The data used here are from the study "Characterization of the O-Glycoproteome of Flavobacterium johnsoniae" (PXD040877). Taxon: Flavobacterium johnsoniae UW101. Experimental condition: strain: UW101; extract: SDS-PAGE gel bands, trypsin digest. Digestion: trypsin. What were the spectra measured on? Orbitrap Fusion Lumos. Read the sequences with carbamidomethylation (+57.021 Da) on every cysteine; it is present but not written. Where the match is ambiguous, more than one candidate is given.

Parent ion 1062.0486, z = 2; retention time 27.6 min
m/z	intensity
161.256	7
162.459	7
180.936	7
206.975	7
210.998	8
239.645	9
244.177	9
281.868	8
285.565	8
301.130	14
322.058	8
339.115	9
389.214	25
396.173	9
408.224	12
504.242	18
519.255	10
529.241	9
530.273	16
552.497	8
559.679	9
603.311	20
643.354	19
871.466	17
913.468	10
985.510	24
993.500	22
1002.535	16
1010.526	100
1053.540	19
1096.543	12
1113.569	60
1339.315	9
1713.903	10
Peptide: KTYHLDLNQPPNVVDNQK
ID confidence: high, 99%
Mods: none; Elemental formula: C93H147N27O30; Precursor error: +0.9 ppm; Matched intensity: 71%; Source protein: VWFA domain-containing protein (Fjoh_2058, A5FI82); Residues: 406-423; Species: Flavobacterium johnsoniae; Residues whose order the peaks leave open: K1-H4, D6-L7, P11-V13, N16-K18
Peak identities:
YH internal	301.130
y3	389.214
PPNV internal	408.224
y4	504.242
YHLD internal	529.241
b4	530.273
y5	603.311
b5	643.354
b7	871.466
y8	913.468
b8	985.510
y9-NH3	993.500
y9	1010.526
p-NH3^2+	1053.540
b9-NH3	1096.543
b9	1113.569